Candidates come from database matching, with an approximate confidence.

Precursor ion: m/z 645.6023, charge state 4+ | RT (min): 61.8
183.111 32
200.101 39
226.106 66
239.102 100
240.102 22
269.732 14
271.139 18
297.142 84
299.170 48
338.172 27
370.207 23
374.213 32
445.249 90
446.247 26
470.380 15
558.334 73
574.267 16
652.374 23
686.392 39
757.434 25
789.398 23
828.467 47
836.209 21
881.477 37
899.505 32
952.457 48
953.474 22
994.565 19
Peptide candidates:
1. VAQAVLELDREKDNVAAAQLAAQR	0.90
Modified residues: none
Elemental formula: C109H187N35O37
Theoretical neutral mass: 2578.3827 Da
Intensity explained: 40%
Bonds covered: 9 of 23
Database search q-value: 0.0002
Protein's organism: Nitrospira moscoviensis
Labelled peaks:
183.111 32 unknown
200.101 39 unknown
226.106 66 unknown
239.102 100 unknown
240.102 22 unknown
269.732 14 unknown
271.139 18 AQA internal
297.142 84 unknown
299.170 48 b3
338.172 27 unknown
370.207 23 b4
374.213 32 y3
445.249 90 y4
446.247 26 unknown
470.380 15 unknown
558.334 73 y5
574.267 16 unknown
652.374 23 unknown
686.392 39 y6
757.434 25 y7
789.398 23 unknown
828.467 47 y8
836.209 21 unknown
881.477 37 unknown
899.505 32 y9
952.457 48 unknown
953.474 22 unknown
994.565 19 unknown

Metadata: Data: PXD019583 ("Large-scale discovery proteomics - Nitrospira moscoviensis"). Sample: Nitrospira moscoviensis. Sample details: run type: fraction series; strain: M-1; genome: NZ_CP011801.1; material: cells; medium: NOB mineral salts medium with nitrite; setting: membrane bioreactor, steady state; extract: soluble protein fraction, high pH reversed-phase fractionated; fraction: high pH fraction 5. The sample was digested using trypsin. Data were collected on Q Exactive.